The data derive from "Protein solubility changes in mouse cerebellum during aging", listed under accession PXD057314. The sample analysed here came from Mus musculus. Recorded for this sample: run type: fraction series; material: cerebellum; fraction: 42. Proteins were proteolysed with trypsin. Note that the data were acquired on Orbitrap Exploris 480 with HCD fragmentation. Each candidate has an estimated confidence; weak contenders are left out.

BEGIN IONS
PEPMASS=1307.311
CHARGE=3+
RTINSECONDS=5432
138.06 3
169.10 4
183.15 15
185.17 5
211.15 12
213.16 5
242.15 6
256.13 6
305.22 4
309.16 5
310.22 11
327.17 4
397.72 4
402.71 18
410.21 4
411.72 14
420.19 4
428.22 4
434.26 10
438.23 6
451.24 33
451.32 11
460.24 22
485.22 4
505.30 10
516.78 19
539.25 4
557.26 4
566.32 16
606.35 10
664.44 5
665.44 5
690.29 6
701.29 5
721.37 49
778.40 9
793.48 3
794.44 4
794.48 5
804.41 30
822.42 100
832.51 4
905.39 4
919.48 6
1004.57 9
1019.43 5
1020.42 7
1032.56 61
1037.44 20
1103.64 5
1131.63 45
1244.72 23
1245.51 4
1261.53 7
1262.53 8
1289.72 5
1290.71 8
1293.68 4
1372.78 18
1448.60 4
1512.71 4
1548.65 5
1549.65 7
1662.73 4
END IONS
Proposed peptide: (+304.21)-EATDTPIVIQPASATETTQLTADSHPSYHTDGFN
Match confidence: 90%
PTMs: a TMTpro tag on the N-terminus | Chemical formula: C163[13C]7H260N42[15N]2O62 | Calculated monoisotopic mass: 3918.8720 Da | Share of listed intensity explained: 69% | Protein: DnaJ homolog subfamily C member 5 (Dnajc5, P60904) | Location: 165-198 | Protein's organism: Mus musculus | Measured neutral mass: 3918.911 Da | Residues whose order the peaks leave open: P11-L20, T21-D23, S24-H25, P26-Y28, H29-N34
Identified fragments: 690.29 = y(6) | 1037.44 = y(9) | 1261.53 = y(11) | 1548.65 = y(14) | 434.26 = b(1) | 505.30 = b(2) | 606.35 = b(3) | 721.37 = b(4) | 822.42 = b(5) | 919.48 = b(6) | 1032.56 = b(7) | 1131.63 = b(8) | 1244.72 = b(9) | 1372.78 = b(10) | 1019.43 = y(9)-18 | 1020.42 = y(9)-17 | 804.41 = b(5)-18 | 1004.57 = a(7) | 1103.64 = a(8) | 169.10 = PA internal | 183.15 = PI-28 internal | 185.17 = IV-28 internal | 211.15 = PI internal | 213.16 = IV internal | 242.15 = IQ internal | 256.13 = PAS internal | 310.22 = PIV internal | 327.17 = PASA internal | 428.22 = PASAT internal | 485.22 = HPSY internal | 557.26 = PASATE internal | 701.29 = PSYHTD internal | 305.22 = tag ion | 1262.53 = y(11) M+1 | 1549.65 = y(14) M+1